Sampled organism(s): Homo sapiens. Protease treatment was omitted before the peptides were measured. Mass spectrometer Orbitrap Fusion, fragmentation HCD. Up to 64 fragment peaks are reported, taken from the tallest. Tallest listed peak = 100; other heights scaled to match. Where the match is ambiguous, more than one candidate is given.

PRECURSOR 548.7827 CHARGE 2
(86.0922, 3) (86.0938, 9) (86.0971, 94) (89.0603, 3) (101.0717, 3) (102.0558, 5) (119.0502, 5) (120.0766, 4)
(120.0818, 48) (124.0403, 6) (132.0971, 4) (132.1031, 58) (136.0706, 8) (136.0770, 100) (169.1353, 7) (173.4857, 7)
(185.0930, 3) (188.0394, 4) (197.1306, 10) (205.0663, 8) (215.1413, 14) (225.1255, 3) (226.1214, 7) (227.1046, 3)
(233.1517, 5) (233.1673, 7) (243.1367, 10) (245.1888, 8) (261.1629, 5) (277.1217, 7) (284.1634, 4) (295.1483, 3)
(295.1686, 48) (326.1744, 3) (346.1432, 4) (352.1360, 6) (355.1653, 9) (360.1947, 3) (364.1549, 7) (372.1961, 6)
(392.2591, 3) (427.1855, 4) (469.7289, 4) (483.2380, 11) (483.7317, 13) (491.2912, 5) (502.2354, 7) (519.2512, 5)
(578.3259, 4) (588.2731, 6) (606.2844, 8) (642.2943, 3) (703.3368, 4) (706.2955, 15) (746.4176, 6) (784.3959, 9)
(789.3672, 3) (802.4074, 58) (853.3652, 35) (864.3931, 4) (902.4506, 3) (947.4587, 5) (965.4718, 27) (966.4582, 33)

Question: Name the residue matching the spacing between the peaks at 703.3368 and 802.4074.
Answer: The match is valine (V): gap 99.0706, residue mass 99.0684.

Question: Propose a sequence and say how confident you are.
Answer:
- ELFESPVYL - 0.99

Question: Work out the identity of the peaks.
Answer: 132.1031 y1 | 295.1686 y2 | 491.2912 y4 | 578.3259 y5 | 243.1367 b2 | 519.2512 b4 | 606.2844 b5 | 703.3368 b6 | 802.4074 b7 | 965.4718 b8 | 225.1255 b2-H2O | 372.1961 b3-H2O | 588.2731 b5-H2O | 784.3959 b7-H2O | 947.4587 b8-H2O | 102.0558 a1 | 215.1413 a2 | 169.1353 PV-CO internal | 185.0930 SP internal | 197.1306 PV internal | 233.1673 LF-CO internal | 261.1629 LF internal | 277.1217 FE internal | 284.1634 SPV internal | 346.1432 FES-H2O internal | 360.1947 PVY internal | 364.1549 FES internal | 86.0971 immonium L/I | 120.0818 immonium F | 136.0770 immonium Y
Likely also present: GM(+15.99)FPQEFII [z=2] - 205.0663 b2 | 245.1888 y2 | 352.1360 b3 | 392.2591 y3 | 706.2955 b6 | 746.4176 y6 | 853.3652 b7